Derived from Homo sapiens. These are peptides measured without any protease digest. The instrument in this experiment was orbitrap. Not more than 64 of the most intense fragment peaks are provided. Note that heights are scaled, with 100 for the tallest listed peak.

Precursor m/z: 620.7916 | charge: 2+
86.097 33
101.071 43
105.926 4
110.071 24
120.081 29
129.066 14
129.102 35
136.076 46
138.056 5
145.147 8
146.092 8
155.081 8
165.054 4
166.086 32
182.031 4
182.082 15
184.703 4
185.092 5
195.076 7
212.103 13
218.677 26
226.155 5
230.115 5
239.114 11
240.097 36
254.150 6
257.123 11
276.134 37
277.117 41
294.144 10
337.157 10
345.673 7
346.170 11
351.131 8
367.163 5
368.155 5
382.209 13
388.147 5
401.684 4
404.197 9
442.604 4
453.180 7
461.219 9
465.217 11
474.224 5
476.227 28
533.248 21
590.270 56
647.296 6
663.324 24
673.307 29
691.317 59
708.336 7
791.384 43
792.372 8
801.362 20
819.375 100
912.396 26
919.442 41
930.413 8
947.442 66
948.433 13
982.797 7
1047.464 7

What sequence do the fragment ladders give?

The precursor, m/z 620.7916 with charge state 2+, has neutral mass 1239.569 Da.

The y-ion series, read from the C-terminus, with a start of 19.018 (water plus a proton):
y1 166.086: +147.068 = F
y2 294.144: +128.058 = Q
y? 708.336: +414.192 = a gap, not read here
Last y -> MH+ (whole peptide): 532.24 = a gap, not read here

Beginning at a proton (1.007), read the b ions from the N-terminus:
b? 476.227: +475.220 = a gap, not read here
b? 533.248: +57.021 = G
b? 590.270: +57.022 = G
b? 691.317: +101.047 = T
b? 819.375: +128.058 = Q
b? 947.442: +128.067 = Q
Last b ion to MH+ minus water: 275.12 = possibly F + Q, or K + M(+15.99) (order not shown)

Reading, N- to C-terminus: [475.220 Da]GGTQQQF (unresolved stretches are given as masses).

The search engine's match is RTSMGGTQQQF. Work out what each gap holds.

475.220: RTSM, 475.221 by calculation
The peptide's calculated mass is 1239.567 Da.

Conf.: 0.99
Ions assigned:
| m/z | ion |
|---|---|
| 166.086 | y1 |
| 294.144 | y2 |
| 708.336 | y6 |
| 476.227 | b4 |
| 533.248 | b5 |
| 590.270 | b6 |
| 691.317 | b7 |
| 819.375 | b8 |
| 947.442 | b9 |
| 474.224 | b9^2+ |
| 276.134 | y2-H2O |
| 277.117 | y2-NH3 |
| 673.307 | b7-H2O |
| 337.157 | b7-H2O^2+ |
| 801.362 | b8-H2O |
| 930.413 | b9-NH3 |
| 465.217 | b9-H2O^2+ |
| 663.324 | a7 |
| 791.384 | a8 |
| 919.442 | a9 |
| 212.103 | internal TQ-H2O |
| 230.115 | internal TQ |
| 257.123 | internal QQ |
| 101.071 | Imm-Q |
| 120.081 | Imm-F |